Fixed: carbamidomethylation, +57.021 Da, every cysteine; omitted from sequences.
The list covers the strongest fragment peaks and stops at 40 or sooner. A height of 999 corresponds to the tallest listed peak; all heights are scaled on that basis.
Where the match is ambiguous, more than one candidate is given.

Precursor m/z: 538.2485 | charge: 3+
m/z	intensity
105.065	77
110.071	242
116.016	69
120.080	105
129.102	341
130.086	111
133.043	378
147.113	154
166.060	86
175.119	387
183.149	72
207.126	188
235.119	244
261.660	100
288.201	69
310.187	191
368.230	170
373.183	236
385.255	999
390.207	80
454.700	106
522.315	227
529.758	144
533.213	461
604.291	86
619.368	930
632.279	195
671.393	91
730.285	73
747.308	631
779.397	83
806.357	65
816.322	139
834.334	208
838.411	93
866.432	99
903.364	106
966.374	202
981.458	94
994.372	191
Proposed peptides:
  RTDCVDSCPHPIR: very high
PTMs: only the fixed ones
Elemental formula: C64H105N23O22S2
Error: -0.6 ppm
Intensity explained: 81%
Observed mass: 1611.724 Da
Interpreted peaks: 110.07 imm. H, 133.04 imm. C(cam), 175.12 y1, 207.13 PH-CO internal, 235.12 PH internal, 261.66 y4^2, 288.20 y2, 310.19 y5^2, 368.23 y3-NH3, 373.18 b3, 385.26 y3, 390.21 y6^2, 522.32 y4, 533.21 b4, 604.29 a5, 619.37 y5, 632.28 b5, 730.29 b6-NH3, 747.31 b6, 779.40 y6, 816.32 b7-H2O, 834.33 b7, 866.43 y7, 966.37 a8, 981.46 y8, 994.37 b8

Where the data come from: Experimental condition: run type: standard. Fragmentation type: HCD. Source: synthetic peptides.